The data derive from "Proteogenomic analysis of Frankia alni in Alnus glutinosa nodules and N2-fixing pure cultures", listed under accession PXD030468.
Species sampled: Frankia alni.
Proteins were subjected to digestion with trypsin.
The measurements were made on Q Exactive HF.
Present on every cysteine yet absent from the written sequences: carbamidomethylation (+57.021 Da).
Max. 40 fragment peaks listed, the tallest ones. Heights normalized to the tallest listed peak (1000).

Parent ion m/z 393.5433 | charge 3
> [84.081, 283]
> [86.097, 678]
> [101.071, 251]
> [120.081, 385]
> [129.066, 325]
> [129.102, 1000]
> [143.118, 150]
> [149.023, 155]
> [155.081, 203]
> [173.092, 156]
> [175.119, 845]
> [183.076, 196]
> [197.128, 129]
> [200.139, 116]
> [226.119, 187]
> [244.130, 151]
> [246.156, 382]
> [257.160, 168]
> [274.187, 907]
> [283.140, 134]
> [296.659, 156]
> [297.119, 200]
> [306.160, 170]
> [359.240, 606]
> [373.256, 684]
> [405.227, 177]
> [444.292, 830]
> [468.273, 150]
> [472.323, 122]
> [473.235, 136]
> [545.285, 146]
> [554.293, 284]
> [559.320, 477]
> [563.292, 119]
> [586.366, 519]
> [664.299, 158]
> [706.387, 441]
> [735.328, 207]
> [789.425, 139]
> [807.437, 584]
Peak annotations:
175.119  y_1 +R
274.187  y_2 +V
373.256  y_3 +V
444.292  y_4 +A
559.320  y_5 +D
706.387  y_6 +F
807.437  y_7 +T
468.273  y_8++ +K
554.293  y_10++ +GD
129.066  b_2 +AG
473.235  b_5 +DKT
735.328  b_7 +FD
257.160  y_2-NH3
789.425  y_7-H2O
545.285  y_10-H2O++
101.071  a_2
244.130  internal DK
84.081  imm. K-NH3
120.081  imm. F
Possible identities:
  AGDKTFDAVVR	almost certain, 99%
Theoretical neutral mass: 1177.6091 Da
Explained intensity: 56%
Bonds covered: 10 of 10
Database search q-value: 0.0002
Measured neutral mass: 1177.608 Da
Order taken from the database: none